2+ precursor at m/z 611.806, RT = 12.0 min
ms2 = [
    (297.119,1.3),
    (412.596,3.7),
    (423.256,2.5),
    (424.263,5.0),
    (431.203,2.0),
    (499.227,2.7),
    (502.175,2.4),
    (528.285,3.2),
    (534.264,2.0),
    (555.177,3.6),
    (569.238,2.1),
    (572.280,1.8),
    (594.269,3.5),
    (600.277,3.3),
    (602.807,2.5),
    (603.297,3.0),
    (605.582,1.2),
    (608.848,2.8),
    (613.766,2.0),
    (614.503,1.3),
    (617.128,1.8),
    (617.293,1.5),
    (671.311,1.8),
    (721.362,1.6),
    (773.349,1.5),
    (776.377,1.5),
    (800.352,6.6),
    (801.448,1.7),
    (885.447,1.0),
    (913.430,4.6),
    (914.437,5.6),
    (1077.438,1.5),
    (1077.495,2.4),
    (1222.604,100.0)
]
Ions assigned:
m/z 423.256: y3
m/z 572.280: a5
m/z 600.277: b5
m/z 602.807: precursor-H2O²⁺
m/z 603.297: precursor-NH3²⁺
m/z 671.311: b6
m/z 800.352: b7
m/z 885.447: a8
m/z 913.430: b8
m/z 1222.604: precursor
Leading candidate: RAEQDAELYK - 0.90
Mods: none
Monoisotopic mass: 1221.5990 Da
Share of listed intensity explained: 69%
Organism: Flavobacterium johnsoniae
Order not shown by the fragments: R1-D5, Y9-K10

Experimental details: Species of origin: Flavobacterium johnsoniae. The sample: medium: CYE medium. Protease for the digest: trypsin. Spectrometer: timsTOF Pro.